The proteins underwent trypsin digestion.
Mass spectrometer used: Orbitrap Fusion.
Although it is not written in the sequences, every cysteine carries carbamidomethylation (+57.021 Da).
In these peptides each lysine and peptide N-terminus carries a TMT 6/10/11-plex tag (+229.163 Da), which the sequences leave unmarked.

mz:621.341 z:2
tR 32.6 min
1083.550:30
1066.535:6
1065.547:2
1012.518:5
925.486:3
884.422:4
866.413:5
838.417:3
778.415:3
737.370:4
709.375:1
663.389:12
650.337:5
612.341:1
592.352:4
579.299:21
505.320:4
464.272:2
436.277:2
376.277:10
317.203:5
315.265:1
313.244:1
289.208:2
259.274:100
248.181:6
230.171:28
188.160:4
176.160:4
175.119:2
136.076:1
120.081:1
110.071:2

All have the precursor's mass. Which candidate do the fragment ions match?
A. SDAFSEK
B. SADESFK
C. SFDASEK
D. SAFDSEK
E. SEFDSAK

C = SFDASEK. b and y ions matched in the spectrum: 8 for A, 4 for B, 12 for C, 8 for D and 4 for E.

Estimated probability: 99%
Peak identities:
ion	m/z
tag ion	230.171
b(3)	579.299
y(4)	663.389
y(1)	376.277
b(1)	317.203
b(4)	650.337
b(6)	866.413
b(5)	737.370
y(2)	505.320
y(3)	592.352
y(6)	925.486
y(5)	778.415
a(6)	838.417
a(1)	289.208
b(2)	464.272
a(2)	436.277
a(5)	709.375
imm. F	120.081
precursor-H2O++	612.341